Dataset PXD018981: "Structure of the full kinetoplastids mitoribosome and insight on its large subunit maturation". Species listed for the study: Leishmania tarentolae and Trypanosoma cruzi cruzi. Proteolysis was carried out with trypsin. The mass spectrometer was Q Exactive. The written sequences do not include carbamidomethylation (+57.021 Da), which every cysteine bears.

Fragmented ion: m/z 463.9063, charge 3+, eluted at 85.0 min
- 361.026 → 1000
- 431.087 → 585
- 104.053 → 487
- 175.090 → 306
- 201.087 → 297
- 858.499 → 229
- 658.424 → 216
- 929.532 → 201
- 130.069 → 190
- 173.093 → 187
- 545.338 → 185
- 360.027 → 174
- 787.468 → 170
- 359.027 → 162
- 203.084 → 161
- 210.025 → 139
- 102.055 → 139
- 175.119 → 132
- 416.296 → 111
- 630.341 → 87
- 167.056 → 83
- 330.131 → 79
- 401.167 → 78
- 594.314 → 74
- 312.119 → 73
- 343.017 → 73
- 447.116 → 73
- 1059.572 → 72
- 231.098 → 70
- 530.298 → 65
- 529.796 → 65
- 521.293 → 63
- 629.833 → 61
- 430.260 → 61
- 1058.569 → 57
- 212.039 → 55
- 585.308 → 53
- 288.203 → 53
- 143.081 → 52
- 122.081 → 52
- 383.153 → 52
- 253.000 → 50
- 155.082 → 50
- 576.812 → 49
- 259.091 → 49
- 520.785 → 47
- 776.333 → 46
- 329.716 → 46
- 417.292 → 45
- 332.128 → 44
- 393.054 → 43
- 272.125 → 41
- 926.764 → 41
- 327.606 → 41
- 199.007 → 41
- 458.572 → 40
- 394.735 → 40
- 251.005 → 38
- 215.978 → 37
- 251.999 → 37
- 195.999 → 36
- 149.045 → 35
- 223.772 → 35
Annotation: 175.119 y(1) | 288.203 y(2) | 416.296 y(3) | 545.338 y(4) | 658.424 y(5) | 329.716 y(5)^2+ | 787.468 y(6) | 858.499 y(7) | 929.532 y(8) | 1058.569 y(9) | 529.796 y(9)^2+ | 594.314 y(10)^2+ | 629.833 y(11)^2+ | 203.084 b(2) | 332.128 b(3) | 520.785 y(9)-H2O^2+ | 585.308 y(10)-H2O^2+ | 175.090 a(2) | 272.125 int EAA | 312.119 int AEE-H2O | 330.131 int AEE | 401.167 int AEEA | 102.055 immonium E | 104.053 immonium M | 530.298 y(9)^2+ iso1 | 1059.572 y(9) iso1
Proposed sequence: MAEEAAELEKLR
Reliability: secure, 99%
Molecular formula: C58H100N16O21S
Calculated mass: 1388.6970 Da
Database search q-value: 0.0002
Measured neutral mass: 1388.697 Da